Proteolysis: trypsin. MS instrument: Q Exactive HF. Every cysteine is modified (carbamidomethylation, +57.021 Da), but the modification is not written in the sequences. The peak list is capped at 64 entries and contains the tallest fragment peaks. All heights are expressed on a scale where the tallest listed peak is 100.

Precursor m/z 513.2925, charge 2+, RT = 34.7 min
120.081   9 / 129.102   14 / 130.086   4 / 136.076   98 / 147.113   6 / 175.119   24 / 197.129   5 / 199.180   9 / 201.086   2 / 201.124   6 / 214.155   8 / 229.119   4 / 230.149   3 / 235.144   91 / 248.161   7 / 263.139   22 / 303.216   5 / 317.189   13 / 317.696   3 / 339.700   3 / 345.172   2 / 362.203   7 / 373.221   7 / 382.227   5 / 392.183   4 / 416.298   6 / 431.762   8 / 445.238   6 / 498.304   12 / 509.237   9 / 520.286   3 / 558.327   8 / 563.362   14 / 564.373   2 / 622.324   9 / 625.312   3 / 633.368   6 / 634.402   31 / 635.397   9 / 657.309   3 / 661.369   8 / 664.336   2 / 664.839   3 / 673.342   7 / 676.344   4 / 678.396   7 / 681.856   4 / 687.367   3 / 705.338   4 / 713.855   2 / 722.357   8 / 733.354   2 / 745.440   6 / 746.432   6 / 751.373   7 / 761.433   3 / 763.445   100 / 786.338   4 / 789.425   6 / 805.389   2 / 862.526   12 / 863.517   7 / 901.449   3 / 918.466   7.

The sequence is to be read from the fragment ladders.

A neutral mass of 1024.570 Da follows from the precursor at m/z 513.2925 with charge 2+.

From a start of water plus a proton (19.018), the y ions read from the C-terminal end:
y1 175.119: +156.101 = R
y2 303.216: +128.097 = K
y3 416.298: +113.082 = L/I
y4 563.362: +147.064 = F
y5 634.402: +71.040 = A
y6 763.445: +129.043 = E
y7 862.526: +99.081 = V
What is left from the last y ion to MH+: 163.05 = Y

b series, N-terminal residue first, counted from a proton (1.007):
b2 263.139: +262.132 = perhaps V + Y (order unknown)
b3 392.183: +129.044 = E

Match = YVEAFLKR, mass (calc.) = 1024.571 Da. The ladders do not distinguish L from I.

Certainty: 99%
Explained peaks:
y_6	763.445
imm(Y)	136.076
a_2	235.144
y_5	634.402
y_1	175.119
b_2	263.139
y_4	563.362
y_7	862.526
imm(F)	120.081
y_7^2	431.762
y_6-H2O^2	373.221
y_3	416.298
y_6-H2O	745.440
internal VE-CO	201.124
y_6^2	382.227
y_2	303.216
internal VE	229.119
b_3	392.183
internal EA	201.086